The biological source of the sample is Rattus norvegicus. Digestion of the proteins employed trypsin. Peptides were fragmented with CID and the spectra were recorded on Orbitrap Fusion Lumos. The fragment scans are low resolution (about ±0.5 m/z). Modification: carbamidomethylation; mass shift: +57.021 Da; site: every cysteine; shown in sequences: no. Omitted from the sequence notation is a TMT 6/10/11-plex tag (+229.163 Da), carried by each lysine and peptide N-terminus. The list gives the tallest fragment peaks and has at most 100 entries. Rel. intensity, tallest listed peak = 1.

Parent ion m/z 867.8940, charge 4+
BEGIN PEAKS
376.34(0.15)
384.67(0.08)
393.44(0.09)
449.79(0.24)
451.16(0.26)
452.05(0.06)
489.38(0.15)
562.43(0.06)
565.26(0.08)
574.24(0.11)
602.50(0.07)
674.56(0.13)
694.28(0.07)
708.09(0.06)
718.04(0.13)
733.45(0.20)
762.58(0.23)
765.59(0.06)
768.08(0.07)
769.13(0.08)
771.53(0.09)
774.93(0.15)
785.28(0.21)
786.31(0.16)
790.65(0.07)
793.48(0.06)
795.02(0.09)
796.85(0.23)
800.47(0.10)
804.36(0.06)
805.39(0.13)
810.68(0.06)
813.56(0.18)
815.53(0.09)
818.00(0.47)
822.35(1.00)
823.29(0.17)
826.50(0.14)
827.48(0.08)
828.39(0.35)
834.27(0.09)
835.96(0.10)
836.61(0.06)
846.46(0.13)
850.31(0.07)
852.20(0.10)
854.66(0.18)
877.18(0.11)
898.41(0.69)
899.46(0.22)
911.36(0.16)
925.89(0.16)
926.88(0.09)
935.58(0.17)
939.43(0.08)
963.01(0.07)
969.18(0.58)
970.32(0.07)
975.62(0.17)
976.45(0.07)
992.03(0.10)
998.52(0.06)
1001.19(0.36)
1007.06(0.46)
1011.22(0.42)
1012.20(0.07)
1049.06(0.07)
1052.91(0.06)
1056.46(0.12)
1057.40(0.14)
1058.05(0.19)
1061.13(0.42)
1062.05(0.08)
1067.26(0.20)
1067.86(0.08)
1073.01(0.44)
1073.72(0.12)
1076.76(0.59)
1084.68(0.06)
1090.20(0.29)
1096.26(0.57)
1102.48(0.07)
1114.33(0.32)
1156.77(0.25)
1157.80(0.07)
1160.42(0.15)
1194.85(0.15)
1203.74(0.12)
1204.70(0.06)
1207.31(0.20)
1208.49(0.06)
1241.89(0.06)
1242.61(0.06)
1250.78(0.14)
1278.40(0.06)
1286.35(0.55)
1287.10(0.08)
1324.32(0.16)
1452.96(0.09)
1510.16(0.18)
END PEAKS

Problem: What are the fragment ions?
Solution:
m/z 451.16: y4
m/z 565.26: y5 +N
m/z 694.28: y6 +E
m/z 822.35: y7 +Q
m/z 1056.46: y9 +SF
m/z 1286.35: y22^2
m/z 574.24: b3 +DDN
m/z 785.28: b5 +PN
m/z 898.41: b6 +L
m/z 762.58: b11^2
m/z 975.62: b15^2
m/z 1011.22: b16^2 +A
m/z 1076.76: b17^2 +M
m/z 1156.77: b18^2 +C
m/z 1207.31: b19^2 +T
m/z 1250.78: b20^2 +S
m/z 1324.32: b21^2 +F
m/z 1510.16: b24^2 +QEN
m/z 804.36: y7-H2O
m/z 452.05: y4 13C
m/z 823.29: y7 13C
m/z 899.46: b6 13C

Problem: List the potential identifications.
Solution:
- DDNPNLPPFQRPEAEAMCTSFQENPTSF 99%

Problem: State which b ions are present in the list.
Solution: b3, b5, b6, b11, b15, b16, b17, b18, b19, b20, b21 and b24.

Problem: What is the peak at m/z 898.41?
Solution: The annotation at m/z 898.41 is b6, which stands for the first 6 residues (DDNPNL), charge 1+.

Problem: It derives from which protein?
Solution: Albumin (Alb, P02770), residues 131 to 158.